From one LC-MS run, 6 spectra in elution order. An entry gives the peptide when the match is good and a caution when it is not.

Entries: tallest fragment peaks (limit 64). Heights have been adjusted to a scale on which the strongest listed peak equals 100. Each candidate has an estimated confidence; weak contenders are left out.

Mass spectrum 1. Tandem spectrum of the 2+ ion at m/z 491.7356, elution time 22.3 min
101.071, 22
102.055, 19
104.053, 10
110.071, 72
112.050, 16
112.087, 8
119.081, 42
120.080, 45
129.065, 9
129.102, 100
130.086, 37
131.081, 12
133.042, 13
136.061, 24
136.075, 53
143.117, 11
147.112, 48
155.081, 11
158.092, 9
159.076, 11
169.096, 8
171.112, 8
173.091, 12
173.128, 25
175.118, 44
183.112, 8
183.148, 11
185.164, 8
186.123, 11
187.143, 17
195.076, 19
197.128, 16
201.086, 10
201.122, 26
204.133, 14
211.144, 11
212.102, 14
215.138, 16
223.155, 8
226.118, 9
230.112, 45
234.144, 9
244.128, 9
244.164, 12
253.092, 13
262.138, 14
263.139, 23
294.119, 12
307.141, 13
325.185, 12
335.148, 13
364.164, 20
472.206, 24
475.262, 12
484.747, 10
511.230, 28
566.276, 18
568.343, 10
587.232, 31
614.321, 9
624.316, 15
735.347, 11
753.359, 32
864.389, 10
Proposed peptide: TQEIFGC[+57.0215]K (very likely)
Labelled peaks:
mz,ion
101.071,imm Q
102.055,imm E
120.080,imm F
129.102,y_1-H2O
130.086,y_1-NH3
133.042,imm C(cam)
147.112,y_1
212.102,b_2-H2O
230.112,b_2
307.141,y_2
364.164,y_3
511.230,y_4
624.316,y_5
735.347,y_6-H2O
753.359,y_6
864.389,y_7-NH3

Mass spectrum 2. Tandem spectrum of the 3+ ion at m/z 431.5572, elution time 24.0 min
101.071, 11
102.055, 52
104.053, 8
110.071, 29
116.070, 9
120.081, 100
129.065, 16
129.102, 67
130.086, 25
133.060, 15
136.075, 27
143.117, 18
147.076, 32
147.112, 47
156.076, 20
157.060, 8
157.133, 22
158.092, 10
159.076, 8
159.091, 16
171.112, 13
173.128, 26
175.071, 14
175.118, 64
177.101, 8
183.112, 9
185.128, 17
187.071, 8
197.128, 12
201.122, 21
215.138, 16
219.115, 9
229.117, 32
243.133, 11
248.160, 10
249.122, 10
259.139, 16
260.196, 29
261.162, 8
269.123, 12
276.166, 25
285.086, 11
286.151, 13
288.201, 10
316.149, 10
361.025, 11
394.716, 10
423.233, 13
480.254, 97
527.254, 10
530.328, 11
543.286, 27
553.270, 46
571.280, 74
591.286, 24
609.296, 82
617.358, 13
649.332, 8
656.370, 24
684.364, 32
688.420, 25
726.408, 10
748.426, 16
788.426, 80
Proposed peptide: ERPSTLEGFTR (near certain)
Labelled peaks:
mz,ion
102.055,a_1
120.081,imm F
158.092,y_1-NH3
159.076,int. EG-CO
175.118,y_1
187.071,int. EG
197.128,int. TL-H2O
215.138,int. TL
243.133,int. LE
249.122,int. FT
259.139,y_2-NH3
269.123,b_2-NH3
276.166,y_2
286.151,b_2
423.233,y_3
480.254,y_4
543.286,a_5
553.270,b_5-H2O
571.280,b_5
591.286,y_5-H2O
609.296,y_5
656.370,a_6
684.364,b_6

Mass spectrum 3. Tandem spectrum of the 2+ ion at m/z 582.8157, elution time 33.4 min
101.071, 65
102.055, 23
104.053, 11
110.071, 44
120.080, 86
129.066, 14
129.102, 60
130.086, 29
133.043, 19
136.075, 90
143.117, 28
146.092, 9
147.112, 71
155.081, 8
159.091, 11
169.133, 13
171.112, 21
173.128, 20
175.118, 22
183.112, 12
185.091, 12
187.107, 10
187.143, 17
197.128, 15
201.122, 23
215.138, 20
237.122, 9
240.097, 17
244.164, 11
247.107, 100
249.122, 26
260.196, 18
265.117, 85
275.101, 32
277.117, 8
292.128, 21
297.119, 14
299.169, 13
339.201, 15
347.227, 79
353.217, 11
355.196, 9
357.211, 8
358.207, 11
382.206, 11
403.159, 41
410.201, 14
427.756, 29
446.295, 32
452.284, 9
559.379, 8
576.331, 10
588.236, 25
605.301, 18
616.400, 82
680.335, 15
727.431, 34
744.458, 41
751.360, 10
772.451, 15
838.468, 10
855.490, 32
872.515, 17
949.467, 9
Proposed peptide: EYQQGLVSIK (near certain)
Labelled peaks:
mz,ion
101.071,imm Q
102.055,a_1
129.102,y_1-H2O
130.086,y_1-NH3
136.075,imm Y
143.117,int. GL-CO
147.112,y_1
171.112,int. GL
173.128,int. SI-CO
183.112,int. SI-H2O
187.107,int. VS
201.122,int. SI
260.196,y_2
265.117,a_2
275.101,b_2-H2O
292.128,int. YQ
299.169,int. QGL
347.227,y_3
357.211,int. GLVS
403.159,b_3-H2O
427.756,y_8-H2O^2
446.295,y_4
559.379,y_5
588.236,b_5-H2O
616.400,y_6
727.431,y_7-NH3
744.458,y_7
855.490,y_8-NH3
872.515,y_8

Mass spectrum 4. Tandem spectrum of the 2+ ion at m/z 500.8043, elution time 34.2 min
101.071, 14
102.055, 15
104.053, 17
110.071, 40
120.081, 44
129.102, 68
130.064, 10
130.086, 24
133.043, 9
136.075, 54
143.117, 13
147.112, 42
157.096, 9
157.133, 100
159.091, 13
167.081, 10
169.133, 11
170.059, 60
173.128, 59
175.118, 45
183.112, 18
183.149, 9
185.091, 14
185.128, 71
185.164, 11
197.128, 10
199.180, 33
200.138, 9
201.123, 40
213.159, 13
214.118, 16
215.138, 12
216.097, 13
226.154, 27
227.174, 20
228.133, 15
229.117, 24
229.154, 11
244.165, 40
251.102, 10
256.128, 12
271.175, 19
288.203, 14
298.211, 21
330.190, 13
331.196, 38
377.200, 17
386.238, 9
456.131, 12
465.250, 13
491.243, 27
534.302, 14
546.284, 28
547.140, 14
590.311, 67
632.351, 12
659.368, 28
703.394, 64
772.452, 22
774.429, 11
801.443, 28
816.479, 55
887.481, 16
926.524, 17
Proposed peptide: ALLIVNTEK (very likely)
Labelled peaks:
mz,ion
102.055,imm E
129.102,y_1-H2O
130.086,y_1-NH3
147.112,y_1
157.133,a_2
185.128,b_2
298.211,b_3
377.200,y_3
491.243,y_4
590.311,y_5
703.394,y_6
816.479,y_7

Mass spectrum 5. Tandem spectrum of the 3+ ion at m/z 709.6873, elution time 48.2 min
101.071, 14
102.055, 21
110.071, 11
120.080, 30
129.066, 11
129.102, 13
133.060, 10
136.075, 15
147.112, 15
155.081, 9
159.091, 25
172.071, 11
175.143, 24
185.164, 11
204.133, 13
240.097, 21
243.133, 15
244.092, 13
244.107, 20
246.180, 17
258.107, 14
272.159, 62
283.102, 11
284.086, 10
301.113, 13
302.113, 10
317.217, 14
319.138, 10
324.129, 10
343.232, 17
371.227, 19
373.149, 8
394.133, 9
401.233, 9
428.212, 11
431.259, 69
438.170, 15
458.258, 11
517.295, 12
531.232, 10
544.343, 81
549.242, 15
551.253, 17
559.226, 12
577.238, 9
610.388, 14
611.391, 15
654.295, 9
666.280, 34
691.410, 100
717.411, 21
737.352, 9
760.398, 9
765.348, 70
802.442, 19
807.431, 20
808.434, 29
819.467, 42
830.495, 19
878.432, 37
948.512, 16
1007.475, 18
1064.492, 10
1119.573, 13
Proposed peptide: unidentified

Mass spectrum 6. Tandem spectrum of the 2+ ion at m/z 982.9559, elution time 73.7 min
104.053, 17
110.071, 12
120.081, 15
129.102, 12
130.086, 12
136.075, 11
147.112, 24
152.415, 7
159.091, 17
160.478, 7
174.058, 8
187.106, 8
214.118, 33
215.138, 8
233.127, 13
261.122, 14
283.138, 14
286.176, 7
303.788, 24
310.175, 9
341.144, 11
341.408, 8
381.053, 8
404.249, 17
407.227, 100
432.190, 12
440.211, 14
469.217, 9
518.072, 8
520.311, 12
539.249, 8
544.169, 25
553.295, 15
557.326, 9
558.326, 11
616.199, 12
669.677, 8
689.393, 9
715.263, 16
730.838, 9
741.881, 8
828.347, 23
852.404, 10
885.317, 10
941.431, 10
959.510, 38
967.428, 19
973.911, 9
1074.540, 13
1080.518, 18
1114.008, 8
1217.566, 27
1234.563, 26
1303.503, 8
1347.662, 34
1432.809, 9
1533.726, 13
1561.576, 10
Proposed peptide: GGVMSWIC[+57.0215]DPDQVIPYK (very likely)
Labelled peaks:
mz,ion
104.053,imm M
129.102,y_1-H2O
130.086,y_1-NH3
136.075,imm Y
147.112,y_1
159.091,imm W
214.118,b_3
233.127,int. PY-CO
261.122,int. PY
310.175,y_2
341.144,int. PDQ
407.227,y_3
432.190,b_5
440.211,int. PDQV
520.311,y_4
553.295,int. PDQVI
959.510,y_8
1074.540,y_9
1234.563,y_10
1347.662,y_11
1533.726,y_12

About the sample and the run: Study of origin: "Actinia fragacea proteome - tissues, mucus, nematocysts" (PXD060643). The sample was taken from Actinia fragacea. Sample conditions: extract: SDT buffer protein extract, trypsin digest. The protease used was trypsin. These are HCD spectra acquired on Q Exactive HF.